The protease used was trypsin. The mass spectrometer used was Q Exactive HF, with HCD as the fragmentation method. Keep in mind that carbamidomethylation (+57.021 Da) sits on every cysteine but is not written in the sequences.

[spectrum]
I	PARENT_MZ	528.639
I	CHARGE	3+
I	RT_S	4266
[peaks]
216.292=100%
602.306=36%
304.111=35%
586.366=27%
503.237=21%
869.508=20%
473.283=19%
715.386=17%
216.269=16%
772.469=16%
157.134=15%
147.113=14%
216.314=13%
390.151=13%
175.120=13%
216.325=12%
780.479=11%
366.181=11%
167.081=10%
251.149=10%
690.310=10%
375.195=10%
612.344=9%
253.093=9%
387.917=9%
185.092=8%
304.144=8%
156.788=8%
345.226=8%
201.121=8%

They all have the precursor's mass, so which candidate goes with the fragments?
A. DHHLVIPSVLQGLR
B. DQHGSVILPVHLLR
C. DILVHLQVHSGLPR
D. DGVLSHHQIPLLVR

Answer: A
How many b and y ions does each candidate match? 11 for A, 1 for B, 1 for C and 1 for D.

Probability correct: 0.99
Fragment assignments:
ion	m/z
y1	175.120
b2	253.093
y3	345.226
b3	390.151
y4	473.283
b4	503.237
y5	586.366
b5	602.306
b6	715.386
y7	772.469
y8	869.508